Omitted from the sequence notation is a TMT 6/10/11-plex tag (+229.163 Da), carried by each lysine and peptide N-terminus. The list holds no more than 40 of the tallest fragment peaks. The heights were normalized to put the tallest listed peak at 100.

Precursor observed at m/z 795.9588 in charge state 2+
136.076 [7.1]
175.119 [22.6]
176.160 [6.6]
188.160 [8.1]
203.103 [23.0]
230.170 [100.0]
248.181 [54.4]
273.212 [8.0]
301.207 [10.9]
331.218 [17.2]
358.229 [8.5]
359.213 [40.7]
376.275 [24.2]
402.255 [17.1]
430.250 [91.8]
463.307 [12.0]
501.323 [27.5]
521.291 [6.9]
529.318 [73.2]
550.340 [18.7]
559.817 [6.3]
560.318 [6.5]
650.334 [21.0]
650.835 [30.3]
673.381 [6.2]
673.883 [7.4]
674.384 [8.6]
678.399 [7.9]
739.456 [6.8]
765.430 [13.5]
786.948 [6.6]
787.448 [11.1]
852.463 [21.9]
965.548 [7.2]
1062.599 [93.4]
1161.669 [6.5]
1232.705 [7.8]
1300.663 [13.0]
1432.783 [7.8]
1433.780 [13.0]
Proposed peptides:
  EAVPLSSQSSK: very high
Precursor mass error: +0.0 ppm
Explained intensity: 69%
Bonds covered: 10 of 10
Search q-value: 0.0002
Source protein: Neuropilin and tolloid-like, isoform B (Neto, G4LU05)
Species: Drosophila melanogaster
Residues whose order the peaks leave open: none
Ion assignments:
136.076 [7.1] = ?
175.119 [22.6] = ?
176.160 [6.6] = ?
188.160 [8.1] = ?
203.103 [23.0] = ?
230.170 [100.0] = whole tag
248.181 [54.4] = ?
273.212 [8.0] = ?
301.207 [10.9] = ?
331.218 [17.2] = a1
358.229 [8.5] = ?
359.213 [40.7] = b1
376.275 [24.2] = y1
402.255 [17.1] = a2
430.250 [91.8] = b2
463.307 [12.0] = y2
501.323 [27.5] = a3
521.291 [6.9] = ?
529.318 [73.2] = b3
550.340 [18.7] = y3
559.817 [6.3] = ?
560.318 [6.5] = ?
650.334 [21.0] = ?
650.835 [30.3] = ?
673.381 [6.2] = ?
673.883 [7.4] = ?
674.384 [8.6] = ?
678.399 [7.9] = y4
739.456 [6.8] = b5
765.430 [13.5] = y5
786.948 [6.6] = precursor-H2O++
787.448 [11.1] = precursor-NH3++
852.463 [21.9] = y6
965.548 [7.2] = y7
1062.599 [93.4] = y8
1161.669 [6.5] = y9
1232.705 [7.8] = y10
1300.663 [13.0] = ?
1432.783 [7.8] = ?
1433.780 [13.0] = ?

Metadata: Sample: Drosophila melanogaster. Sample conditions: run type: fraction series; strain: w1118; material: thorax (skeletal muscle), male; mixed conditions: age 1 week and 8 weeks; fraction: 14. Protein digestion was performed with trypsin. Measured on Orbitrap Fusion (HCD).